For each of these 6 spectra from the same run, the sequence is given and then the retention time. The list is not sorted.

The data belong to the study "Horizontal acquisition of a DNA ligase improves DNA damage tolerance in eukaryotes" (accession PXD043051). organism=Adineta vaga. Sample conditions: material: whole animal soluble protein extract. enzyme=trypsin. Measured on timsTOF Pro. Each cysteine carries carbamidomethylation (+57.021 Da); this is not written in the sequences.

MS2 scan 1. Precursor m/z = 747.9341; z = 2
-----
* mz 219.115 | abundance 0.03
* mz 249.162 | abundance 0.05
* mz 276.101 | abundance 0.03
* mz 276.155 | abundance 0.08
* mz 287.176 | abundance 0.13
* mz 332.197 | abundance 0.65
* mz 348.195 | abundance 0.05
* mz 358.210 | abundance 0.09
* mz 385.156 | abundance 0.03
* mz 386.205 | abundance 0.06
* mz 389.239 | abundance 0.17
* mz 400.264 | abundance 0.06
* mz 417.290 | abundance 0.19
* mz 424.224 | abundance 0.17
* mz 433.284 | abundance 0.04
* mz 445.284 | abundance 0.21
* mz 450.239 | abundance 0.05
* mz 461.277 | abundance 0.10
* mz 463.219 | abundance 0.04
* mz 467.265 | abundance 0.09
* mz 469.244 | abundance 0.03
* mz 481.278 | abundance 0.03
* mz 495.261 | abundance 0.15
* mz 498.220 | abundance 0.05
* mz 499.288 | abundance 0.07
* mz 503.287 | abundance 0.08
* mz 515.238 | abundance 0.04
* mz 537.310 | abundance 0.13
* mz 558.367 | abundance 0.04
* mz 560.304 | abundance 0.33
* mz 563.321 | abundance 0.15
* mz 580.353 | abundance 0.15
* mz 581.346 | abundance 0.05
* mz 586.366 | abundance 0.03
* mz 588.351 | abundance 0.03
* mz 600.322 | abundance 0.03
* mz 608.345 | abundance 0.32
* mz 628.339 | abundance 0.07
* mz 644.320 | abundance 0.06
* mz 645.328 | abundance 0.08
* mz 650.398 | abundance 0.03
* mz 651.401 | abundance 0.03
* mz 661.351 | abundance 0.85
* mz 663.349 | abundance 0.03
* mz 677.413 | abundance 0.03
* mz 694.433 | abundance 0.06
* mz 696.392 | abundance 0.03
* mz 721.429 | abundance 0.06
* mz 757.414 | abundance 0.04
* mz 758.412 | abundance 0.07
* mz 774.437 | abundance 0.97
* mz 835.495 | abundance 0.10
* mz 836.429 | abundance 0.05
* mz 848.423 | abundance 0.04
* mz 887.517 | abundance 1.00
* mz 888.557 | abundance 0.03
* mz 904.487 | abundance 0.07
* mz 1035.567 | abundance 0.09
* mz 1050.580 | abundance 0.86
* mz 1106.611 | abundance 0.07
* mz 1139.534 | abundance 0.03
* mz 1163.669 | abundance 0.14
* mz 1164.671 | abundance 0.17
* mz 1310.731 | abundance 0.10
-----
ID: LAFLYLITGNLEK
Probability correct: 0.99
Other contenders: -
Fragment assignments:
ion	m/z
y2 +EK	276.155
y3 +L	389.239
y4 +N	503.287
y5 +G	560.304
y6 +T	661.351
y7 +I	774.437
y8 +L	887.517
y9 +Y	1050.580
y10 +L	1163.669
y11 +F	1310.731
b3 +LAF	332.197
b4 +L	445.284
b5 +Y	608.345
b6 +L	721.429
b10	1106.611
y6-NH3	644.320
y7-NH3	757.414
a5	580.353
int AF	219.115
int ITGN	386.205
int FLY	424.224
int AFLY	495.261
int FLYL	537.310
y10 13C	1164.671
Eluted at 91.8 min

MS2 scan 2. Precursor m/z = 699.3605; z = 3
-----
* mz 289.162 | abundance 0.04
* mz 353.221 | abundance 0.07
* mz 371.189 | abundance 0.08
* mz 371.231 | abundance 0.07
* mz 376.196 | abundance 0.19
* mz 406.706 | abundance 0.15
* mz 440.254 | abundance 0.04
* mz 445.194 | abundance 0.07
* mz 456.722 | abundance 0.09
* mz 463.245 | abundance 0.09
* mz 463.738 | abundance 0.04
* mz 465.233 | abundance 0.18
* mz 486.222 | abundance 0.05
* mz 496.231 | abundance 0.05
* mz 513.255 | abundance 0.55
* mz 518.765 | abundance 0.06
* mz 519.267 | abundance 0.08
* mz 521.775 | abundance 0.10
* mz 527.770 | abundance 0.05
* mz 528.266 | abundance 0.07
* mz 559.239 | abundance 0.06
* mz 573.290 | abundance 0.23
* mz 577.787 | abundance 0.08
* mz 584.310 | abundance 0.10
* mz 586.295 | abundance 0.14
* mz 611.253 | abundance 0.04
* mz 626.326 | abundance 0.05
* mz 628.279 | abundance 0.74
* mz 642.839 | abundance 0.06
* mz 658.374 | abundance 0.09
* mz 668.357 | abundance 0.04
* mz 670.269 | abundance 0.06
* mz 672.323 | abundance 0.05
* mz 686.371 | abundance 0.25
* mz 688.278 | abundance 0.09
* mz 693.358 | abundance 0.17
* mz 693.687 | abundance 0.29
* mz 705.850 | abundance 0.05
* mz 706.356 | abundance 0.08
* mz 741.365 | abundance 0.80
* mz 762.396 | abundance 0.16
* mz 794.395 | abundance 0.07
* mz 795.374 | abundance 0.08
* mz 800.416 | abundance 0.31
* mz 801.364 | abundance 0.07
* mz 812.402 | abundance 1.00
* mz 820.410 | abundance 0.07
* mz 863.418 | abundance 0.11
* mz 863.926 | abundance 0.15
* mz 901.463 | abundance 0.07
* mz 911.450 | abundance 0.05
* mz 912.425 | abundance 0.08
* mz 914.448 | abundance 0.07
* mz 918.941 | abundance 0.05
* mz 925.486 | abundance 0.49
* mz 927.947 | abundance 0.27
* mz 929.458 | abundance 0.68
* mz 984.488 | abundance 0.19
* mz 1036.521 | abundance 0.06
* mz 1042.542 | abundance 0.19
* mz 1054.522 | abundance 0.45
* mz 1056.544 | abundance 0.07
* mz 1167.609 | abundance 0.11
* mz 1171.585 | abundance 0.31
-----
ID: KLESDINELEIALDHSNR
Probability correct: 0.99
Other contenders: -
Fragment assignments:
ion	m/z
y2 +NR	289.162
y3 +S	376.196
y4 +H	513.255
y5 +D	628.279
y6 +L	741.365
y6++	371.189
y7 +A	812.402
y7++	406.706
y8 +I	925.486
y8++	463.245
y9 +E	1054.522
y9++	527.770
y10 +L	1167.609
y10++	584.310
y12++ +NE	705.850
y13++ +I	762.396
y15++ +SD	863.418
y16++ +E	927.947
y17++ +L	984.488
b3 +KLE	371.231
b5 +SD	573.290
b6 +I	686.371
b7 +N	800.416
b8 +E	929.458
b8++	465.233
b9 +L	1042.542
b9++	521.775
b10 +E	1171.585
b10++	586.295
b11++ +I	642.839
y4-NH3	496.231
y5-NH3	611.253
y7-H2O	794.395
y7-NH3	795.374
y9-H2O	1036.521
y9-H2O++	518.765
y16-H2O++	918.941
b3-H2O	353.221
b4-H2O	440.254
b6-H2O	668.357
b8-H2O	911.450
b8-NH3	912.425
b8-NH3++	456.722
b10-NH3++	577.787
a6	658.374
a8	901.463
prec-H2O+++	693.358
prec-NH3+++	693.687
int LESD	445.194
int NELE	486.222
y12++ 13C	706.356
y15++ 13C	863.926
Eluted at 58.5 min

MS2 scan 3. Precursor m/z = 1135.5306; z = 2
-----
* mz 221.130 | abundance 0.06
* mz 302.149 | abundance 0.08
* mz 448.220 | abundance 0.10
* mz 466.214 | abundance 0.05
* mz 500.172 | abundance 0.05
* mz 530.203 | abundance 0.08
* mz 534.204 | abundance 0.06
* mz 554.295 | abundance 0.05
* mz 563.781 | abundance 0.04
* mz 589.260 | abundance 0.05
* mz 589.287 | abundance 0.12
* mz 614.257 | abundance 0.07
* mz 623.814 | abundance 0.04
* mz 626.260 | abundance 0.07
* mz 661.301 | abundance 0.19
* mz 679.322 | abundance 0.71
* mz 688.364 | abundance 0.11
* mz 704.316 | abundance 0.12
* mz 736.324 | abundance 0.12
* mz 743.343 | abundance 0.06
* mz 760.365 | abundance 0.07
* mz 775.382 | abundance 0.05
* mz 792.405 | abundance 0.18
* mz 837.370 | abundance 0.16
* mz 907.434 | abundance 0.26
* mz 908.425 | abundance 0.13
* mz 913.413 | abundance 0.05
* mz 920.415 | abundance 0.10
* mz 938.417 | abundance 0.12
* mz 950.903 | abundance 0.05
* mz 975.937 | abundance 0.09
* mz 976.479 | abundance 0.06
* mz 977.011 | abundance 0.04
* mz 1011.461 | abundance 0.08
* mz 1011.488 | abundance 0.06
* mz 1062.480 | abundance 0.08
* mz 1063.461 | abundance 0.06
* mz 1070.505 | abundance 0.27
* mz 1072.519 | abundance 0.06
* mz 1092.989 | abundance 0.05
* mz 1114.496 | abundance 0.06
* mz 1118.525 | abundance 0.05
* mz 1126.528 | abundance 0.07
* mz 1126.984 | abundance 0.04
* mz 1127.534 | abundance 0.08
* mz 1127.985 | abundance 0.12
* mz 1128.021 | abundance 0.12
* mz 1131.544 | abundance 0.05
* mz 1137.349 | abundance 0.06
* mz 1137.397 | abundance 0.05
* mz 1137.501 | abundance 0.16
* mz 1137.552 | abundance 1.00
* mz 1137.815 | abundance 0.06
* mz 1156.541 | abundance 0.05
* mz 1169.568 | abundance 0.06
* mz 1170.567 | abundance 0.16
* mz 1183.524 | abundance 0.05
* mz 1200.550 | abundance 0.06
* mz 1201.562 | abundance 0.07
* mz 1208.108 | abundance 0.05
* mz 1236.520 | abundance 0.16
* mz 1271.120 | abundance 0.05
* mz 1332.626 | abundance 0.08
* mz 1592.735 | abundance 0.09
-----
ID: FTAQSNSTTYVYDLPEMFR
Probability correct: 0.99
Other contenders: -
Fragment assignments:
ion	m/z
y5	679.322
y6 +L	792.405
y7 +D	907.434
y8 +Y	1070.505
y9 +V	1169.568
y10 +Y	1332.626
y16++	975.937
y17++ +A	1011.461
b4	448.220
b7 +SNS	736.324
b8 +T	837.370
b9 +T	938.417
b11 +YV	1200.550
y6-NH3	775.382
b3-H2O	302.149
b9-H2O	920.415
b11-NH3	1183.524
a2	221.130
prec-H2O++	1126.528
b11 13C	1201.562
Eluted at 80.4 min

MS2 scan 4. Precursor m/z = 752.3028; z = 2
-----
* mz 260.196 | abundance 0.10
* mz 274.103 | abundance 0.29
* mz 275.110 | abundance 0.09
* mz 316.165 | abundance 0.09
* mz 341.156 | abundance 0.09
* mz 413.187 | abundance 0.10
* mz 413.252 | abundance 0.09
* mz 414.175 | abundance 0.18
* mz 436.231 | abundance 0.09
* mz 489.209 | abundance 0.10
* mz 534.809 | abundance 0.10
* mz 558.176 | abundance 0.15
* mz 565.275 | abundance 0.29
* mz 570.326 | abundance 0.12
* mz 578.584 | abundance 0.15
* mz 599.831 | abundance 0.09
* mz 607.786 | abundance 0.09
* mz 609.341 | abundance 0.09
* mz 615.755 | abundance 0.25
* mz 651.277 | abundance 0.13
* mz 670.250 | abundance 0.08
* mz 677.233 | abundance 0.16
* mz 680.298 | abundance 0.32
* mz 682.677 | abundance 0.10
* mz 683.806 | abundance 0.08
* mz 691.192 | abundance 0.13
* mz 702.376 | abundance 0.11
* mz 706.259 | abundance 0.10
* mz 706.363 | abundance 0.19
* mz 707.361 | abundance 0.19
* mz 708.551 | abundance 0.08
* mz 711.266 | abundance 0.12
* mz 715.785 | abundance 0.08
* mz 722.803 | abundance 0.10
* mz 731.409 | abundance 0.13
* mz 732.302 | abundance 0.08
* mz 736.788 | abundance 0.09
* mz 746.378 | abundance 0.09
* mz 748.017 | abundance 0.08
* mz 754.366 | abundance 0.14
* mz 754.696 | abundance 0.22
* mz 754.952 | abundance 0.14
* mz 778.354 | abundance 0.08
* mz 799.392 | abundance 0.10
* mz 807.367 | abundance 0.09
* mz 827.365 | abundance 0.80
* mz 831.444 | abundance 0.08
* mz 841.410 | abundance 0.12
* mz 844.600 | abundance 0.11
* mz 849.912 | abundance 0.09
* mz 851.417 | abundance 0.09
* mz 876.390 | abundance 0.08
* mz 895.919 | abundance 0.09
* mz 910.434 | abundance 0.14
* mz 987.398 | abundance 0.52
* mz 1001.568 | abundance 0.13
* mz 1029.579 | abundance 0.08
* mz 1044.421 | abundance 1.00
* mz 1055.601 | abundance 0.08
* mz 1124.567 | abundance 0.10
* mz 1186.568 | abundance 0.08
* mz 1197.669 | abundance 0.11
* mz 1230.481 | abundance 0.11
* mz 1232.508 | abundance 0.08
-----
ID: SDAWGCFDEFNR
Probability correct: 0.99
Other contenders: -
Fragment assignments:
ion	m/z
y3 +FNR	436.231
y4 +E	565.275
y5 +D	680.298
y6 +F	827.365
y7 +C	987.398
y8 +G	1044.421
y9 +W	1230.481
y9++	615.755
y10++ +A	651.277
b3 +SDA	274.103
b6 +WGC	677.233
Eluted at 62.3 min

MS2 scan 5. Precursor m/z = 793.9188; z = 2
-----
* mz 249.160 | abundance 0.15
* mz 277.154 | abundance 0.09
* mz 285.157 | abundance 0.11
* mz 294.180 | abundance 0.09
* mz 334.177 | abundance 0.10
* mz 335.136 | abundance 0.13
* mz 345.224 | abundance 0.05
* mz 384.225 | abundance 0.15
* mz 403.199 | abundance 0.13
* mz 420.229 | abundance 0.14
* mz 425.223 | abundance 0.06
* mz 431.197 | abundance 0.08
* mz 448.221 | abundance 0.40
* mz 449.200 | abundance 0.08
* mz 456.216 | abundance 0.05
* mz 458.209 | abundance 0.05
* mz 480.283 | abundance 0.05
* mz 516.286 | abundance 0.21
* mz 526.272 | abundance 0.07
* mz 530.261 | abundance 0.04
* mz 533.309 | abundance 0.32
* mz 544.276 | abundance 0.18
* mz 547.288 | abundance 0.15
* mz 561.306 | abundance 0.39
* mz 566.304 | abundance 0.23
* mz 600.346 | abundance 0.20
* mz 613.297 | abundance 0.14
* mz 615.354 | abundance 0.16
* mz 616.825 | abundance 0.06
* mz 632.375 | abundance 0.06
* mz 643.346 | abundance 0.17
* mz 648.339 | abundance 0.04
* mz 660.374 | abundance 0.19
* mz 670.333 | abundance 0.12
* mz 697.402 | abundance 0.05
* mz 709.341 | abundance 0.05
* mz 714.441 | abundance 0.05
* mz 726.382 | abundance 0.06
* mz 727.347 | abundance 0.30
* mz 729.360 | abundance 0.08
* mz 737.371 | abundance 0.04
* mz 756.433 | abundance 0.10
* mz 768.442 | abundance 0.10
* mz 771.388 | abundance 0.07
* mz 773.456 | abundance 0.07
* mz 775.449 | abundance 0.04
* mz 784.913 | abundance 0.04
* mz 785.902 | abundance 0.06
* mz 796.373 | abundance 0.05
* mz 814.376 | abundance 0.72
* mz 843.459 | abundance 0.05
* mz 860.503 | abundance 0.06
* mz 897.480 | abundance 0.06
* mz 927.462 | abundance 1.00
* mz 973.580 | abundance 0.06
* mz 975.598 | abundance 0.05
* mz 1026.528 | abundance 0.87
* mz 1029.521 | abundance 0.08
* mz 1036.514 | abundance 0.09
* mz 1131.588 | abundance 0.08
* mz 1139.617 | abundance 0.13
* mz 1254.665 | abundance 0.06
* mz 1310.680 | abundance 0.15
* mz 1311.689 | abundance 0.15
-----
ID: LYGNIVLSGGSTMFK
Probability correct: 0.99
Other contenders: -
Fragment assignments:
ion	m/z
y2 +FK	294.180
y3 +M	425.223
y4 +T	526.272
y5 +S	613.297
y6 +G	670.333
y7 +G	727.347
y8 +S	814.376
y9 +L	927.462
y10 +V	1026.528
y11 +I	1139.617
y13 +GN	1310.680
y14++ +Y	737.371
b2 +LY	277.154
b3 +G	334.177
b4 +N	448.221
b5 +I	561.306
b6 +V	660.374
b7 +L	773.456
b8 +S	860.503
y7-H2O	709.341
y8-H2O	796.373
b4-NH3	431.197
b5-NH3	544.276
b6-NH3	643.346
b7-NH3	756.433
b8-NH3	843.459
a2	249.160
a5	533.309
a6	632.375
prec-H2O++	784.913
int GNI	285.157
int YGN	335.136
int GNIV	384.225
y13 13C	1311.689
Eluted at 68.4 min

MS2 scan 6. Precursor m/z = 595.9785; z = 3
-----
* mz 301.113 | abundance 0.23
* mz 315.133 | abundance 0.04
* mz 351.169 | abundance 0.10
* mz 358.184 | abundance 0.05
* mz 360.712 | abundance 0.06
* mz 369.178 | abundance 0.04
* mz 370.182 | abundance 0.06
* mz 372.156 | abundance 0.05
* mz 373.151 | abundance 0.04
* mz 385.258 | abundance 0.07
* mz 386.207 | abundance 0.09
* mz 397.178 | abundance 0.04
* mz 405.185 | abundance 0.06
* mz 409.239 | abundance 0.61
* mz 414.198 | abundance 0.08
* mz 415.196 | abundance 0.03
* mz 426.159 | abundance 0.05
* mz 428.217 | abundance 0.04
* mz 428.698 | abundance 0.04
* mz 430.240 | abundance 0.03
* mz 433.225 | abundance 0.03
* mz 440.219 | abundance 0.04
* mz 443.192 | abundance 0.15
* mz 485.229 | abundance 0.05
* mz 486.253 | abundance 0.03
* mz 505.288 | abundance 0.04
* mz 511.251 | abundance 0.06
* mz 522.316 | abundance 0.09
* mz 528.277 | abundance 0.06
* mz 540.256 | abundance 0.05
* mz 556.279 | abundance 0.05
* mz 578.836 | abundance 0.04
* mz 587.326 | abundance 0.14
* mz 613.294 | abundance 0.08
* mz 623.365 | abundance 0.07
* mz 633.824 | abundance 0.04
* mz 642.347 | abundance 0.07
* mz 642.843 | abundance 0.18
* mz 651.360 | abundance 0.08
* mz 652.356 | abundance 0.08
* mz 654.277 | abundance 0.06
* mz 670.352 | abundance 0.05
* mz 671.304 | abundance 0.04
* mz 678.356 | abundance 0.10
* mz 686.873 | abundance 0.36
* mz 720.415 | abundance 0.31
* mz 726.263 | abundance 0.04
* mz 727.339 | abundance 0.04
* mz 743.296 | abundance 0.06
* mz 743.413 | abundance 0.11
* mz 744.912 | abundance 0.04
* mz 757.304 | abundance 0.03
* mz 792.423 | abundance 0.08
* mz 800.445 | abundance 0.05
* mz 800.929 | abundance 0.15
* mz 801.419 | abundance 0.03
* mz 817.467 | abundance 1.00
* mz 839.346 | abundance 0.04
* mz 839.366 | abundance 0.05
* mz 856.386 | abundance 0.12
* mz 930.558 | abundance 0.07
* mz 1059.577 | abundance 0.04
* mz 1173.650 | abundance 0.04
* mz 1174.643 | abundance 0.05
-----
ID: ANDIAQNELPPTHPIR
Probability correct: 0.99
Other contenders: -
Fragment assignments:
ion	m/z
y3 +PIR	385.258
y4 +H	522.316
y5 +T	623.365
y6 +P	720.415
y6++	360.712
y7 +P	817.467
y7++	409.239
y8 +L	930.558
y9 +E	1059.577
y10 +N	1173.650
y10++	587.326
y11++ +Q	651.360
y12++ +A	686.873
y13++ +I	743.413
y14++ +D	800.929
b3 +AND	301.113
b4 +I	414.198
b5 +A	485.229
b6 +Q	613.294
b7 +N	727.339
b8 +E	856.386
y4-NH3	505.288
y7-NH3	800.445
y11-H2O++	642.347
y11-NH3++	642.843
y12-NH3++	678.356
y14-NH3++	792.423
b4-NH3	397.178
b8-NH3	839.346
a4	386.207
int DIAQ	428.217
int AQNE	443.192
Eluted at 35.8 min